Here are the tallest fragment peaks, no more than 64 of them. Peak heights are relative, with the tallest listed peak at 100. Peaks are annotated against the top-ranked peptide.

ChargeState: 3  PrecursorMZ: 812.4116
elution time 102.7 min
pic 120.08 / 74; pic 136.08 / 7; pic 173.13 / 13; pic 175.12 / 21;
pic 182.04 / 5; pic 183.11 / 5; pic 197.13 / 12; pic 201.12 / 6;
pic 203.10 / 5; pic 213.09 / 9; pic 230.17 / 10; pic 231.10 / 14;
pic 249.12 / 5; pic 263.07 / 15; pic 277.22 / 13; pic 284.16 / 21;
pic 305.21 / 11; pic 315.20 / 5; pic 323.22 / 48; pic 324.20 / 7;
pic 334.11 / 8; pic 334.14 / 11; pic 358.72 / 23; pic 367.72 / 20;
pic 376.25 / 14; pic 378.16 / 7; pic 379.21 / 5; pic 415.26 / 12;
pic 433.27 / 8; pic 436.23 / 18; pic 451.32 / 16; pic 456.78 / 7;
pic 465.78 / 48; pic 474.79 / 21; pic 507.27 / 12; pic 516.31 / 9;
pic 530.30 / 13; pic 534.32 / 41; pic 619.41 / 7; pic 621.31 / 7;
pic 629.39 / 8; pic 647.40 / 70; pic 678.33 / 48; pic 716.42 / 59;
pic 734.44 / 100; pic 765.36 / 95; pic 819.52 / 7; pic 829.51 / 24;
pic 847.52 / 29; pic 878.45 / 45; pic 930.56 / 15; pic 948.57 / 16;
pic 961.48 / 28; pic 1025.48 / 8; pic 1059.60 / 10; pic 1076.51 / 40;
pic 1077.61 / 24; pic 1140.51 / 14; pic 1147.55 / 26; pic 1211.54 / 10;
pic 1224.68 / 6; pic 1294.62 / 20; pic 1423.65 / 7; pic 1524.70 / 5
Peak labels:
175.12  y1
379.21  y3
436.23  y4
507.27  y5
621.31  y6
678.33  y7
765.36  y8
878.45  y9
1025.48  y10
1140.51  y11
1211.54  y12
376.25  b1
433.27  b2
534.32  b3
647.40  b4
734.44  b5
847.52  b6
948.57  b7
1077.61  b8
1224.68  b9
961.48  y10-CH4SO
1076.51  y11-CH4SO
1147.55  y12-CH4SO
1294.62  y13-CH4SO
1423.65  y14-CH4SO
1524.70  y15-CH4SO
415.26  b2-H2O
516.31  b3-H2O
629.39  b4-H2O
716.42  b5-H2O
829.51  b6-H2O
930.56  b7-H2O
1059.60  b8-H2O
619.41  a4
819.52  a6
173.13  int. LS-CO
183.11  int. LS-H2O
201.12  int. LS
203.10  int. TE-CO
213.09  int. TE-H2O
231.10  int. TE
263.07  int. DM(ox)
334.11  int. ADM(ox)
334.14  int. FAD
378.16  int. TEF
120.08  immonium F
305.21  whole tag
Peptide call: (tmtpro)-AGTLSITEFADM(ox)LSGNAGGFR
Probability correct: 99%
Elemental formula: C99[13C]7H168N26[15N]2O35S
Error: +0.3 ppm
Explained intensity: 79%
Cleavages seen: 19 of 20
Taxon: Homo sapiens
Measured neutral mass: 2434.213 Da

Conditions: The sample derives from Homo sapiens. The sample was digested using trypsin. Instrument: Orbitrap Exploris 480, HCD.